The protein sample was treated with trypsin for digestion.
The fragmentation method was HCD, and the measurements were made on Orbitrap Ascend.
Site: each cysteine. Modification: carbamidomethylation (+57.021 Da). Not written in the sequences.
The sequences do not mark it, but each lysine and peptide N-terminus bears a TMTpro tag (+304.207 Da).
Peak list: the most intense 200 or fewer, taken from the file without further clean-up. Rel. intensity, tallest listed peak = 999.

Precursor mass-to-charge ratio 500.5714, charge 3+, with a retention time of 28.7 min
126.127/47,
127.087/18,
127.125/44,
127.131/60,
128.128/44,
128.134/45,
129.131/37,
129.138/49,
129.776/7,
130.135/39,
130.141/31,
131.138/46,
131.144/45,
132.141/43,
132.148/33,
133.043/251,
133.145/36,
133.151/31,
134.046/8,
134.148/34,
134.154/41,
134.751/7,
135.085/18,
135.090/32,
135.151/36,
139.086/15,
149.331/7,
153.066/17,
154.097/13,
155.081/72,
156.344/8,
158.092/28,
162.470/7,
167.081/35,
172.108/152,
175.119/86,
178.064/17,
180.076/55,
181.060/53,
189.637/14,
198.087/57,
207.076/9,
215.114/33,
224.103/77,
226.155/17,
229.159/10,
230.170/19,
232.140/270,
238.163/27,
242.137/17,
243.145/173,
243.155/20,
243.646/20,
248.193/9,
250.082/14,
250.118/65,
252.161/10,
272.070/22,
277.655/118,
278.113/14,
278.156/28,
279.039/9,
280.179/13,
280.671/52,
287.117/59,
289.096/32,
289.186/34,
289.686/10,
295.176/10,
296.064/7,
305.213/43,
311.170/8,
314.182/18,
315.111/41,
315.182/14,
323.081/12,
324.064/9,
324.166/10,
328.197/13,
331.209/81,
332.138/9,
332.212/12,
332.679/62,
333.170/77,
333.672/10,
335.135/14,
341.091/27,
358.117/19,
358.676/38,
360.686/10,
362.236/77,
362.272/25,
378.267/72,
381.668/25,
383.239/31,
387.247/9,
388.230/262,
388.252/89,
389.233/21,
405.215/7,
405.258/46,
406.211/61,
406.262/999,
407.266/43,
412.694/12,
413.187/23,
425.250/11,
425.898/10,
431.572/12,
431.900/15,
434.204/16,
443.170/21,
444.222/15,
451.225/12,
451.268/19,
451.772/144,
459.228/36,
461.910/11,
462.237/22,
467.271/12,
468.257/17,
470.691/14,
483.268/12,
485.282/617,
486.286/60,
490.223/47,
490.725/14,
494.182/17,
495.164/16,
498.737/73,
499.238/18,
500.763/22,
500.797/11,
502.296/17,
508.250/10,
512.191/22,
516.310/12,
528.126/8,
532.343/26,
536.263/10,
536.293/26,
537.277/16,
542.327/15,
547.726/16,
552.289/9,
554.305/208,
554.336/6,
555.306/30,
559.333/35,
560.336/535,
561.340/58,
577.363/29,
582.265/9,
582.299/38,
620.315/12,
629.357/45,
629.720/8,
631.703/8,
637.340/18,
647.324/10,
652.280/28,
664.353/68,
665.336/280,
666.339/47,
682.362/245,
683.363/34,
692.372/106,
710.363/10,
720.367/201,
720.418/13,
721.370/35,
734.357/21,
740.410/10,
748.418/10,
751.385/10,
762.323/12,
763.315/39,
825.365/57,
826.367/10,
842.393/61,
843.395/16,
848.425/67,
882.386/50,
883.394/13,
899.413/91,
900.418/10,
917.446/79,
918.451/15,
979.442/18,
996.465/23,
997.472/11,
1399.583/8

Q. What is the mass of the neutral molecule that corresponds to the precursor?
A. 1498.692 Da, obtained as 3 × (m/z − 1.00728).

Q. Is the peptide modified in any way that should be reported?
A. Yes, modified as follows: phosphorylation on S6.

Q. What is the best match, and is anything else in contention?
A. TPGCQS[Phospho]PGVGR [almost certain, 99%]

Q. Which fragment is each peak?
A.
126.127	reporter
127.087	int PG-28
127.125	reporter
127.131	reporter
128.128	reporter
128.134	reporter
129.131	reporter
129.138	reporter
130.135	reporter
130.141	reporter
131.138	reporter
131.144	reporter
132.141	reporter
132.148	reporter
133.043	Imm-C(cam)
133.145	reporter
133.151	reporter
134.046	Imm-C(cam) iso1
134.148	reporter
134.154	reporter
135.151	reporter
155.081	int PG
158.092	y1-17
175.119	y1
215.114	y2-17
232.140	y2
243.145	y5(2+)
243.646	y5(2+) iso1
277.655	y6-98(2+)
278.156	y6-98(2+) iso1
289.096	int CQ
296.064	int QS[Phospho]
305.213	tag ion
311.170	int PGVG
314.182	y3-17
315.111	int PGC
331.209	y3
332.212	y3 iso1
378.267	a1
381.668	y7-18(2+)
388.230	y4
389.233	y4 iso1
406.262	b1
407.266	b1 iso1
443.170	int PGCQ
468.257	y5-17
470.691	y8(2+)
485.282	y5
486.286	y5 iso1
498.737	y10-98(2+)
499.238	y10-98(2+) iso1
532.343	a3
542.327	b3-18
547.726	y10(2+)
554.305	y6-98
555.306	y6-98 iso1
560.336	b3
561.340	b3 iso1
652.280	y6
682.362	y7-98
683.363	y7-98 iso1
692.372	a4
720.367	b4
721.370	b4 iso1
762.323	y7-18
763.315	y7-17
842.393	y8-98
843.395	y8-98 iso1
848.425	b5
899.413	y9-98
900.418	y9-98 iso1
917.446	b6-98
918.451	b6-98 iso1
996.465	y10-98
997.472	y10-98 iso1

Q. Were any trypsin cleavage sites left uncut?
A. Zero missed sites.